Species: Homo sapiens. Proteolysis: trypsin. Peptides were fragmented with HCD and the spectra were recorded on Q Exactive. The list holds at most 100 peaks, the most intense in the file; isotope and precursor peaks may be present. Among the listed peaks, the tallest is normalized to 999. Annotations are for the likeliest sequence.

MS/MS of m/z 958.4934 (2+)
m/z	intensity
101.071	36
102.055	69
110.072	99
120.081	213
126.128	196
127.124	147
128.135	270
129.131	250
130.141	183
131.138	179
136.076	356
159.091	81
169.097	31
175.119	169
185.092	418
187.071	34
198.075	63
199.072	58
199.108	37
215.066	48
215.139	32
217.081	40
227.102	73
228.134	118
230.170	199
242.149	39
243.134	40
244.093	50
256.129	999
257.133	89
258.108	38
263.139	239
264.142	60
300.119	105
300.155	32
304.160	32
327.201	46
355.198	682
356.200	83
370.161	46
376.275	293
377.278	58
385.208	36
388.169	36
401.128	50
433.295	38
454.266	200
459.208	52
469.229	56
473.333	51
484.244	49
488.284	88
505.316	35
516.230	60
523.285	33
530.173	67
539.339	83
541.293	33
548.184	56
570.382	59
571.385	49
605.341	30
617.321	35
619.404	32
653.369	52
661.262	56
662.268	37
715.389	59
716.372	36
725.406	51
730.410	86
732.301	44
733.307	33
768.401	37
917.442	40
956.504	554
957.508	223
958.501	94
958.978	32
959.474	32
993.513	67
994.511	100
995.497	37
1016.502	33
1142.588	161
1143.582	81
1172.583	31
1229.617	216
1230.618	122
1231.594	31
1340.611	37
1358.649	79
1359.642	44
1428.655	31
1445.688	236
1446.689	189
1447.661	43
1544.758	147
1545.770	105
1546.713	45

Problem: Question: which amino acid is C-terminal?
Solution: R, arginine.

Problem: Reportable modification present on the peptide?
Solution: Yes, the following: a TMT 6/10/11-plex tag on the N-terminus.

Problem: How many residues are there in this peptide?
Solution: 15 amino acid residues.

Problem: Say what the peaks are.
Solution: 175.119: y(1); 304.160: y(2); 488.284: y(4); 617.321: y(5); 730.410: y(6); 956.504: y(8); 1142.588: y(9); 1229.617: y(10); 1358.649: y(11); 1445.688: y(12); 1544.758: y(13); 1428.655: y(12)-NH3; 958.501: precursor++; 469.229: int. PELE; 102.055: E immonium; 159.091: W immonium; 230.170: tag ion; 126.128: reporter ion; 127.124: reporter ion; 128.135: reporter ion; 129.131: reporter ion; 130.141: reporter ion; 131.138: reporter ion; 957.508: y(8) M+1; 1143.582: y(9) M+1; 1230.618: y(10) M+1; 1359.642: y(11) M+1; 1446.689: y(12) M+1; 1545.770: y(13) M+1

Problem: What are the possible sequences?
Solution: (tmt)-AAVSESWPELELAER (prob. 90%)